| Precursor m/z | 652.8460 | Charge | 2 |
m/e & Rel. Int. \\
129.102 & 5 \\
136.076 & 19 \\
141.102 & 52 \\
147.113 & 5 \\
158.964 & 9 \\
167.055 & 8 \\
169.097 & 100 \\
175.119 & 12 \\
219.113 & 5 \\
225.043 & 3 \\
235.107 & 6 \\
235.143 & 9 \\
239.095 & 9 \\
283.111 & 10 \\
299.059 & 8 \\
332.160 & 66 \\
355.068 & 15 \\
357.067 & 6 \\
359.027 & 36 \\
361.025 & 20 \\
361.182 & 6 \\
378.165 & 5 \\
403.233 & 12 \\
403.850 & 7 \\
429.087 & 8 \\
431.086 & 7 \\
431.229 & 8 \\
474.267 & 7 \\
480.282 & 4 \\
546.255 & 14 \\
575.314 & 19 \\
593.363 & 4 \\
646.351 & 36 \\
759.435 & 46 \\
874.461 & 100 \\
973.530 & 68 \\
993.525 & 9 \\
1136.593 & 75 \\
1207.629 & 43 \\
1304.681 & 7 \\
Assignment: PAYVDLATLGER, probability 0.99
Elemental formula: C58H93N15O19; Calculated monoisotopic mass: 1303.6772 Da; Mass error: +0.2 ppm; Share of listed intensity explained: 79%; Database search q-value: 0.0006; Protein match: Putative CorA ion transporter (corA, A0A060HH16); Organism: Nitrososphaera viennensis; Measured neutral mass: 1303.677 Da; Stretches of unproven order: G10-E11
Annotation: y(1) at 175.119, y(3) at 361.182, y(4) at 474.267, y(5) at 575.314, y(6) at 646.351, y(7) at 759.435, y(8) at 874.461, y(9) at 973.530, y(10) at 1136.593, y(11) at 1207.629, b(2) at 169.097, b(3) at 332.160, b(4) at 431.229, b(5) at 546.255, a(2) at 141.102, a(4) at 403.233, prec at 1304.681, internal AY at 235.107, internal YVD at 378.165, Y immonium at 136.076

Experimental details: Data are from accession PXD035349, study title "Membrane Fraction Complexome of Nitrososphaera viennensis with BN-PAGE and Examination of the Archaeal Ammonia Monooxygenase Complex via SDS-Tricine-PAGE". This sample is of Nitrososphaera viennensis EN76 origin. Sample conditions: strain: EN76; material: membrane fraction; medium: freshwater medium with ammonium chloride and pyruvate; setting: continuous bioreactor culture; extract: n-dodecyl-beta-D-maltoside solubilised membrane proteins, gel bands. The digestion used trypsin. Data were collected on Q Exactive HF. Where isotope peaks gave a fragment's charge, it was converted to its singly charged m/z.